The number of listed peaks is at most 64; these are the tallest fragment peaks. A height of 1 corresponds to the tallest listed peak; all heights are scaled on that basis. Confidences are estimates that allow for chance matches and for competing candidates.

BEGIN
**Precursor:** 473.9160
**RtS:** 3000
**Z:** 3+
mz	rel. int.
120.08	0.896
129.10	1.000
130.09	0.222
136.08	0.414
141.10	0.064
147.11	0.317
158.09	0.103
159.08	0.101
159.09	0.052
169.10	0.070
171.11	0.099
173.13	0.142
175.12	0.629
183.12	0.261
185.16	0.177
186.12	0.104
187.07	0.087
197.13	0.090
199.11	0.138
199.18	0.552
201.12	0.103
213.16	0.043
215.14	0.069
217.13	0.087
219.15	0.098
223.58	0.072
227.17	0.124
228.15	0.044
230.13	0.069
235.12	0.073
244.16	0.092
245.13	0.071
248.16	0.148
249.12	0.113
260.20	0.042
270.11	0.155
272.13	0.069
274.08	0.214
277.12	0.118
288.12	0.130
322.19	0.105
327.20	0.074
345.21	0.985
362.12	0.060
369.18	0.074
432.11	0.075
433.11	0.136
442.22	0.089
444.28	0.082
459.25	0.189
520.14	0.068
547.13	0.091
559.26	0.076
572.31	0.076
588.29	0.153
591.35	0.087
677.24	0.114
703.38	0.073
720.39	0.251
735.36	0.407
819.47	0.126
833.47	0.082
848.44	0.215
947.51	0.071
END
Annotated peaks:
m/z 175.12: y1 +R
m/z 322.19: y2 +F
m/z 459.25: y3 +H
m/z 230.13: y3++
m/z 588.29: y4 +E
m/z 735.36: y5 +F
m/z 848.44: y6 +I
m/z 947.51: y7 +V
m/z 186.12: b2 +GK
m/z 572.31: b6
m/z 158.09: y1-NH3
m/z 442.22: y3-NH3
m/z 169.10: b2-NH3
m/z 270.11: internal DAT-H2O
m/z 288.12: internal DAT
m/z 120.08: immonium F
Assignment: GKDATVIFEHFR
Certainty: firm, 99%
Precursor error: -3.1 ppm
Intensity explained: 31%
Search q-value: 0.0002
Taxon: Mus musculus
Order taken from the database: G1-K2, D3-T5
Probably co-isolated: IIEFVPTK, charge 2, m/z 473.78; its peaks: y1 147.11, b2 227.17, y2 248.16, y3 345.21, y4 444.28, y5 591.35, y6 720.39

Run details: Sample source (organism): Mus musculus. The protein sample was treated with trypsin for digestion. The spectra come from Q Exactive HF, and fragmentation was by HCD.